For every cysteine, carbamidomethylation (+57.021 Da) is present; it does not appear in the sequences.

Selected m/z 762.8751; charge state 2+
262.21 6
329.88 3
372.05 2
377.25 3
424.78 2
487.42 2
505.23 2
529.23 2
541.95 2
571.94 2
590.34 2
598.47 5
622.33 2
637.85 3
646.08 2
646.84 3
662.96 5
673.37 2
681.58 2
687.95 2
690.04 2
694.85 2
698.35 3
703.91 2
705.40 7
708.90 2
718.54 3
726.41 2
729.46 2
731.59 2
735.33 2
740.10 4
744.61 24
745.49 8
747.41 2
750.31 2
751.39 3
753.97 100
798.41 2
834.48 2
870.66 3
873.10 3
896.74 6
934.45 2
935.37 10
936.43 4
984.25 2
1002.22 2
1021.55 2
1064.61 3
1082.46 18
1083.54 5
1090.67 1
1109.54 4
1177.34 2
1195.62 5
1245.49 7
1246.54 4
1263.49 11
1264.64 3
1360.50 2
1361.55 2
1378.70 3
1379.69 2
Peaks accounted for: 262.21 -> y_2 +DK, 377.25 -> y_3 +D, 505.23 -> y_4 +K, 705.40 -> y_6 +TV, 834.48 -> y_7 +E, 935.37 -> y_8 +T, 1082.46 -> y_9 +F, 1195.62 -> y_10 +I, 598.47 -> y_10^2+, 662.96 -> y_11^2+ +E, 698.35 -> y_12^2+ +A, 590.34 -> b_5, 1263.49 -> b_11, 1064.61 -> y_9-18, 1245.49 -> b_11-18, 1361.55 -> b_12-17, 753.97 -> p-18^2+, 936.43 -> y_8 isotope, 1083.54 -> y_9 isotope, 1264.64 -> b_11 isotope
Best candidate: EAEIFTETVKDDK, 99%
Modified residues: none
Explained intensity: 62%
Bonds covered: 10 of 12
Protein match: BEM1-interacting protein 2 (BOI2, P39969)
Location: 705-717
Neutral mass: 1523.736 Da

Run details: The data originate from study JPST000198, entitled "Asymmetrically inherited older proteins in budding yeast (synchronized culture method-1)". Sample: Saccharomyces cerevisiae. Conditions of this sample: material: daughter cells; treatment: alpha-factor synchronization; time: one cell cycle after G1 release; fraction: fraction 2. Enzyme used for proteolysis: trypsin. Instrument = LTQ Orbitrap. Fragment m/z values are accurate only to about 0.5.